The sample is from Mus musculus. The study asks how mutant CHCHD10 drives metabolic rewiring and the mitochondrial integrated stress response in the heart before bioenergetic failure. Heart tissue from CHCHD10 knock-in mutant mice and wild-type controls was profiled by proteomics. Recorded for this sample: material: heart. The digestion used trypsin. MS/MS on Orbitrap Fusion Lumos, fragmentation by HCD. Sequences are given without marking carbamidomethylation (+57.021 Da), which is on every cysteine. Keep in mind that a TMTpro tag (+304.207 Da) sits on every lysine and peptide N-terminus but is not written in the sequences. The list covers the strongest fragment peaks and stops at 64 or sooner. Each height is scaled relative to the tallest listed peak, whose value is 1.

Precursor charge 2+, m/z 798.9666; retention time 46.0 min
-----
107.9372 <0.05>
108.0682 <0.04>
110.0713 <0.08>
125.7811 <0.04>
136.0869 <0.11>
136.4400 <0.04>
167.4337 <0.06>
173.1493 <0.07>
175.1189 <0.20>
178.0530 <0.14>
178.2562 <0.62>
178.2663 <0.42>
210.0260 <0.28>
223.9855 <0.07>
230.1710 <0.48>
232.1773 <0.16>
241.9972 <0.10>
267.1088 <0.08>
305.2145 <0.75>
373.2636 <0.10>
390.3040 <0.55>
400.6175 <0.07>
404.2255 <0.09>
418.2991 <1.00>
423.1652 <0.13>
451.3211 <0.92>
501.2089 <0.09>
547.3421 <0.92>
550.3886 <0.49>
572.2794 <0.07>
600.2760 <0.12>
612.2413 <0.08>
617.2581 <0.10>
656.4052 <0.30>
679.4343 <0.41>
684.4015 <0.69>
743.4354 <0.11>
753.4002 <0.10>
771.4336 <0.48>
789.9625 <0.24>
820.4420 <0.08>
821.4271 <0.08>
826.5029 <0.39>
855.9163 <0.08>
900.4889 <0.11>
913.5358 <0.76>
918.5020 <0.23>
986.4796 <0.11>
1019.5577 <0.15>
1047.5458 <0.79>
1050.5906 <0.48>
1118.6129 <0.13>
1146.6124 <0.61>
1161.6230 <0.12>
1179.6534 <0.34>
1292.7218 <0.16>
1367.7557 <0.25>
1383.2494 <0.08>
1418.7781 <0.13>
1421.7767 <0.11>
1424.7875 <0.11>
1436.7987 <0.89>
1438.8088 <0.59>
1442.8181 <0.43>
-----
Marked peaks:
451.3211 y1 +K
550.3886 y2 +V
679.4343 y3 +E
826.5029 y4 +F
913.5358 y5 +S
1050.5906 y6 +H
418.2991 b1 +I
547.3421 b2 +E
684.4015 b3 +H
771.4336 b4 +S
918.5020 b5 +F
1047.5458 b6 +E
1146.6124 b7 +V
1161.6230 y7-18
900.4889 b5-18
390.3040 a1
656.4052 a3
743.4354 a4
1118.6129 a7
789.9625 parent-18^2
267.1088 int(EH)
501.2089 int(EHSF)
110.0713 immonium H
305.2145 cleaved tag
Match: IEHSFEVK
P(correct): 99%
Formula: C61[13C]14H119N13[15N]4O20 | Mass error: +1.1 ppm | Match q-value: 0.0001 | Precursor neutral mass: 1595.919 Da | Residues whose order the peaks leave open: none